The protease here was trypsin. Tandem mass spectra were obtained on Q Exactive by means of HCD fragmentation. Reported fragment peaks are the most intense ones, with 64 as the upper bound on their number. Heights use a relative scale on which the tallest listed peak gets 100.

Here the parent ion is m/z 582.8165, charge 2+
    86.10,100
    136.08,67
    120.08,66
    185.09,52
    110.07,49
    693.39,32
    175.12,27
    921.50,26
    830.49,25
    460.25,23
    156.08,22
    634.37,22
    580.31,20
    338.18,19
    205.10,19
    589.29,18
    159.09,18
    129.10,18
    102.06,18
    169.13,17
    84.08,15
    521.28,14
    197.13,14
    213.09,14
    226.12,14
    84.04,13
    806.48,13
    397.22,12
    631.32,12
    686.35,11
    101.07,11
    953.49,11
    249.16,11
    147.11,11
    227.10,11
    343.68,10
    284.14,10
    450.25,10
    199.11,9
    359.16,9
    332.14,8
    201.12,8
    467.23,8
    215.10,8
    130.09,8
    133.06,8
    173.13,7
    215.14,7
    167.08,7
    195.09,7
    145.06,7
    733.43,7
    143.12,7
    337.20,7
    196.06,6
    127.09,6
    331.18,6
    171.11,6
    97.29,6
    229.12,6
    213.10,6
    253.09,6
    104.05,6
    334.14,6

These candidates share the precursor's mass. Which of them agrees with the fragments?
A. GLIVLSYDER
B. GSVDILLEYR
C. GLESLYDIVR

Option: B; peptide: GSVDILLEYR.

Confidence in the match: 99%
Annotated peaks: 175.12: y1, 338.18: y2, 467.23: y3, 580.31: y4, 693.39: y5, 806.48: y6, 921.50: y7, 145.06: b2, 359.16: b4, 226.12: b3-H2O, 84.04: immonium E-H2O, 86.10: immonium L/I, 102.06: immonium E, 136.08: immonium Y